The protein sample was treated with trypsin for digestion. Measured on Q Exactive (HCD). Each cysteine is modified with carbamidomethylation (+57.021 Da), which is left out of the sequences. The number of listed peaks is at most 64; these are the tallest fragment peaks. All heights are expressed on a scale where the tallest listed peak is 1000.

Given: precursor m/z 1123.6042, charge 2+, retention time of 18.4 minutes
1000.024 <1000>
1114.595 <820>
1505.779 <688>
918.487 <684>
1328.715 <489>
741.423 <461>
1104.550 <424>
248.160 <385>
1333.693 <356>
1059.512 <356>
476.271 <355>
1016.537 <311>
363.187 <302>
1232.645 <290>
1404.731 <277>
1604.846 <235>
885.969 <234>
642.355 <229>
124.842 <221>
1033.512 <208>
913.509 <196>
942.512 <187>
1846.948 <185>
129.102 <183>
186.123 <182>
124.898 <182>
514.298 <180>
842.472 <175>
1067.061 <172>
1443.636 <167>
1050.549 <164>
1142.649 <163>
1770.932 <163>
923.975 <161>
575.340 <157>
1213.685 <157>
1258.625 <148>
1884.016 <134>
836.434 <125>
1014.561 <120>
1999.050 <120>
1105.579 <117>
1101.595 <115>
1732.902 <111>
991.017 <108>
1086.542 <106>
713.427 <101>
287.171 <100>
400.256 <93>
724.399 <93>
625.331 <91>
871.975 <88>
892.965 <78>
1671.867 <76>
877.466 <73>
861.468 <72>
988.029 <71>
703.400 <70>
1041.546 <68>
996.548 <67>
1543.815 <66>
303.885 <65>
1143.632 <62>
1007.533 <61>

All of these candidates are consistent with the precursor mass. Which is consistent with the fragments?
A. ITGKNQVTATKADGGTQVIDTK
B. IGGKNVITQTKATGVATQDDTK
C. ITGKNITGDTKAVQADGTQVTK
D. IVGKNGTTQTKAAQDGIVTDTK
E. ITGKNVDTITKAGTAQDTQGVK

Choice A (ITGKNQVTATKADGGTQVIDTK). Match counts for b and y ions: 40 for A, 8 for B, 12 for C, 8 for D and 10 for E.

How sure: 0.99
Peak annotations: 129.102: y1-H2O | 186.123: int. GK | 248.160: y2 | 287.171: int. TGK | 363.187: y3 | 400.256: b4 | 476.271: y4 | 514.298: b5 | 575.340: y5 | 625.331: b6-NH3 | 642.355: b6 | 703.400: y6 | 713.427: a7 | 724.399: b7-NH3 | 741.423: b7 | 836.434: b17^2 | 842.472: b8 | 861.468: y8 | 885.969: b18^2 | 913.509: b9 | 918.487: y9 | 923.975: y18^2 | 942.512: b19^2 | 988.029: y19^2 | 991.017: b20-H2O^2 | 996.548: b10-H2O | 1000.024: b20^2 | 1007.533: y20-H2O^2 | 1014.561: b10 | 1016.537: y20^2 | 1033.512: y10 | 1041.546: b21-H2O^2 | 1050.549: b21^2 | 1067.061: y21^2 | 1086.542: y11-H2O | 1104.550: y11 | 1114.595: precursor-H2O^2 | 1142.649: b11 | 1213.685: b12 | 1232.645: y12 | 1328.715: b13 | 1333.693: y13 | 1404.731: y14 | 1505.779: y15 | 1543.815: b16 | 1604.846: y16 | 1671.867: b17 | 1732.902: y17 | 1770.932: b18 | 1846.948: y18 | 1884.016: b19 | 1999.050: b20